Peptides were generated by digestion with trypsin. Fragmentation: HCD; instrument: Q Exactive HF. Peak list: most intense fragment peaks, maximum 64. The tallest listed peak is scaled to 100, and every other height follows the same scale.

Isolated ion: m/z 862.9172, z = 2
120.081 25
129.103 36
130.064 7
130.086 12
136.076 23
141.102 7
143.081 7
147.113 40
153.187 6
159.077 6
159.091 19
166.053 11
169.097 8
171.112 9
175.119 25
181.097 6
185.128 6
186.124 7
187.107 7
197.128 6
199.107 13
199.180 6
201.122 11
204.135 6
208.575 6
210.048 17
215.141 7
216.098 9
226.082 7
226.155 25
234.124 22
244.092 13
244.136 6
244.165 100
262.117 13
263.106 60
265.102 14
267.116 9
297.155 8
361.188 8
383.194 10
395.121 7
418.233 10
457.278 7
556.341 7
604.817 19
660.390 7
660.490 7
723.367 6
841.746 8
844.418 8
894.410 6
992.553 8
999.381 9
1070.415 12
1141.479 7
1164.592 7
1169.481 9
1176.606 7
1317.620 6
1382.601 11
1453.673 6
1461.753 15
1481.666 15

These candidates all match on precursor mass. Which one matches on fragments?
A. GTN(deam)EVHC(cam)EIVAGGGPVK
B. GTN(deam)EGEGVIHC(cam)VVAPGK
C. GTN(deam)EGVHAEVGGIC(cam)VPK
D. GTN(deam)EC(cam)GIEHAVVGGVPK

D = GTN(deam)EC(cam)GIEHAVVGGVPK. Matched b and y ions by option: 4 for A, 3 for B, 5 for C and 11 for D.

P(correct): 0.95
Fragment assignments: 244.165: y2, 147.113: y1, 129.103: y1-H2O, 226.155: y2-H2O, 1481.666: b15, 1070.415: b10, 130.086: y1-NH3, 1382.601: b14, 999.381: b9, 1169.481: b11, 992.553: y10, 556.341: y6, 457.278: y5, 159.077: b2, 1453.673: a15